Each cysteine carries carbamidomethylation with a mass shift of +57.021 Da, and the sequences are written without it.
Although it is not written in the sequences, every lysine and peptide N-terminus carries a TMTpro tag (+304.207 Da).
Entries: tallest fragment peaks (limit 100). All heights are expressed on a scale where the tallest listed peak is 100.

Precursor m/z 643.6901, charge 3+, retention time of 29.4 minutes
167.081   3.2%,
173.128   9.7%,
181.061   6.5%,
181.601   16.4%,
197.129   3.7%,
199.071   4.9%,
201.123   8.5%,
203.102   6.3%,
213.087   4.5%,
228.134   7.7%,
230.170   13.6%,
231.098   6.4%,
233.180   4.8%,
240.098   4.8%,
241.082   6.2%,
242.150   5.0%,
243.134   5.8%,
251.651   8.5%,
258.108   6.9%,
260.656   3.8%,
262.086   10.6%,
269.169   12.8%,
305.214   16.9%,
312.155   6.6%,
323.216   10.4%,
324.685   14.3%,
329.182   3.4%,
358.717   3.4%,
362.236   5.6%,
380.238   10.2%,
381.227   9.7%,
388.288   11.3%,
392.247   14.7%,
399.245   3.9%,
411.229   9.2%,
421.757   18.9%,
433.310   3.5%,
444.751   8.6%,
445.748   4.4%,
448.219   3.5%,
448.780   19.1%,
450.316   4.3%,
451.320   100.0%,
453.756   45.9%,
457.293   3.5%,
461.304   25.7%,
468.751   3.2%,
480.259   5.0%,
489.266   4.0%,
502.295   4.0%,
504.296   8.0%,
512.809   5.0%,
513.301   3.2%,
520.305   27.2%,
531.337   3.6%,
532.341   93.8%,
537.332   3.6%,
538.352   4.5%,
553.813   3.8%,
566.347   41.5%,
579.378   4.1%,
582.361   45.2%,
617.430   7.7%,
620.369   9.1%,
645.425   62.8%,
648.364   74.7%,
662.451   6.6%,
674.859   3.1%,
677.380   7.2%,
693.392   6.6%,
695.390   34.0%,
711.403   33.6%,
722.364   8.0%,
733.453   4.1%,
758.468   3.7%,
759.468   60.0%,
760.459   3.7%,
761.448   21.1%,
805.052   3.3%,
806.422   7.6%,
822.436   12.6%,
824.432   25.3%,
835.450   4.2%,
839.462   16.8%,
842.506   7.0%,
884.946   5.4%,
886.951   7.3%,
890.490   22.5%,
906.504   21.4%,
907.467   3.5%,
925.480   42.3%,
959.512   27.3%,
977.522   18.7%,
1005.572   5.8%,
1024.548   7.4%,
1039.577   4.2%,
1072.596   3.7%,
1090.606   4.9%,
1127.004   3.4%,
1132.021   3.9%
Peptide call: SQQLESLQEMK (very strong, 99%)
Modified residues: only the fixed ones; Formula: C70[13C]14H143N17[15N]4O27S; Matched intensity: 35%; Bond coverage: 10 of 10; From protein: Rab GTPase-binding effector protein 1 (Rabep1, O35551); Organism: Mus musculus; Measured neutral mass: 1928.048 Da
Fragment annotation:
ion	m/z
intact tag	305.214
int SLQ	329.182
b1	392.247
y4-H2O^2	411.229
y1-H2O	433.310
y1	451.320
b2-H2O	502.295
b2	520.305
y2	582.361
a3	620.369
b3	648.364
y3-H2O	693.392
y3	711.403
a4	733.453
b4	761.448
y4-NH3	822.436
y4	839.462
b5	890.490
b6-H2O	959.512
b6	977.522
y6	1039.577
b7-H2O	1072.596
b7	1090.606

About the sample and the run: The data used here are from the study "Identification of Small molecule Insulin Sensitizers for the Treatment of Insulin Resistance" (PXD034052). Source organism: Mus musculus. The study develops a luminescence-based high-throughput assay for GLUT4 translocation and identifies a small-molecule insulin sensitizer that acts through Unc119 proteins, independently of PPAR. Proteomics samples were TMTpro 16-plex labelled, pooled and fractionated, so each run holds a mix of conditions. The sample: multiplex: pooled TMTpro-16plex channels of mixed experimental conditions. Digestion protease: trypsin. MS instrument: Orbitrap Eclipse | fragmentation: HCD.